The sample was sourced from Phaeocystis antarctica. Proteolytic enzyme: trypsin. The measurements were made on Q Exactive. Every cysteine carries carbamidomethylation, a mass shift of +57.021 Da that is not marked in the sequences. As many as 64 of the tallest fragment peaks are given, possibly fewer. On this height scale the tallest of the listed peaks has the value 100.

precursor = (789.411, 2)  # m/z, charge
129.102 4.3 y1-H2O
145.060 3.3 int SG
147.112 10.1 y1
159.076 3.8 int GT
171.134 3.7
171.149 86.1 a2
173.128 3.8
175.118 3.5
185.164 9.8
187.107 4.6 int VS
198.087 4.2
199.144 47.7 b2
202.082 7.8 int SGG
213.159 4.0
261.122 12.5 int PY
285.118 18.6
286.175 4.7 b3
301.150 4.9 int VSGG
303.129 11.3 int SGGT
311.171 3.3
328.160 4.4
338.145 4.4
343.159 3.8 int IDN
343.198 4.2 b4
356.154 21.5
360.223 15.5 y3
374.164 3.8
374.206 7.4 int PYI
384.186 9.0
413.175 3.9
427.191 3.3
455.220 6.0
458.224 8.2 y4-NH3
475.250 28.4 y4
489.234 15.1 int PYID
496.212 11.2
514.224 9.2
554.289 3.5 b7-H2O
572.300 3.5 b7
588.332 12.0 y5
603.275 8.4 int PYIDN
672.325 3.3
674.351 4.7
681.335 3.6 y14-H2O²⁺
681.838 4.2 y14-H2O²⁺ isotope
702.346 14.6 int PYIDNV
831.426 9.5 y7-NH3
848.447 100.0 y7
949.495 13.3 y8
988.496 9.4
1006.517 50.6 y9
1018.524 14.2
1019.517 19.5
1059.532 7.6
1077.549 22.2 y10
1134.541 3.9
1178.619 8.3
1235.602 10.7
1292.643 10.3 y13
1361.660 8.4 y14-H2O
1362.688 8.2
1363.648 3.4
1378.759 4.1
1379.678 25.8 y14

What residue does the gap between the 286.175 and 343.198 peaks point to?
Measured gap 57.023 versus residue mass 57.021: a match to glycine (G).

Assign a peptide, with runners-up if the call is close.
VVSGGTAGTPYIDNVK (99%)

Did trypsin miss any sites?
Zero.

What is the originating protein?
Uncharacterized protein (PANT1444_LOCUS2509, A0A7S0HBH7), residues 80 to 95.

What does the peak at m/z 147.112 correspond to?
m/z 147.112 is labelled y1, which refers to the last residue (K), charge 1+.

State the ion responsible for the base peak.
The ion y7 gives the peak at m/z 848.447; it corresponds to the last 7 residues (PYIDNVK), charge 1+.